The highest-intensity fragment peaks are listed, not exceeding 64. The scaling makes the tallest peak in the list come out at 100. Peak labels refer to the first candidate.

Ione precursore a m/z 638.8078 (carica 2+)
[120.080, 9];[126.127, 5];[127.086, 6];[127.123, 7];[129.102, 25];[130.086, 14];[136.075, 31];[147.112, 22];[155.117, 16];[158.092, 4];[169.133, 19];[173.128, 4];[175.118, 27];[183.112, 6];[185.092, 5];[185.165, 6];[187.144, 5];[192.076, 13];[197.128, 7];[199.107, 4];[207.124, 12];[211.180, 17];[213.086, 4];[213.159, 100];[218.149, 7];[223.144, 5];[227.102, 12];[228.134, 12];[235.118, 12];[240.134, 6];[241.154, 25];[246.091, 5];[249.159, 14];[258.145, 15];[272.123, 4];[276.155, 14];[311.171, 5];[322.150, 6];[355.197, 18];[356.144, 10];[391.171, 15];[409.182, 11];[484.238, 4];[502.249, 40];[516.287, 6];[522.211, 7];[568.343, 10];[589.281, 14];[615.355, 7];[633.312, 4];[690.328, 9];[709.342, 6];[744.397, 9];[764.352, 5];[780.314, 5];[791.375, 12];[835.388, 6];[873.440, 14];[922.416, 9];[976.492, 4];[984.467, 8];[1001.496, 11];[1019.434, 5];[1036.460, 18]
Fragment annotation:
147.112	y1
276.155	y2
502.249	y4
589.281	y5
690.328	y6
791.375	y7
922.416	y8
1036.460	y9
241.154	b2
355.197	b3
129.102	y1-H2O
130.086	y1-NH3
258.145	y2-H2O
484.238	y4-H2O
1019.434	y9-NH3
223.144	b2-H2O
213.159	a2
185.092	internal SP
199.107	internal PE-CO
227.102	internal PE
228.134	internal LN
246.091	internal NM
356.144	internal PEE
Proposed sequence: (+26.02)-TLNMTTSPEEK [0.85]
Monoisotopic mass: 1275.6017 Da
Precursor mass error: -0.5 ppm
Bond coverage: 8 of 10
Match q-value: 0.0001
Neutral mass: 1275.601 Da

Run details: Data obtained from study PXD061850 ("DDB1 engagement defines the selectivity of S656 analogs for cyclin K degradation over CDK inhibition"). Organism of origin: Homo sapiens. Sample details: strain: OCI-AML5; material: cells. The digestion used trypsin. Note that the data were acquired on Q Exactive HF with HCD fragmentation.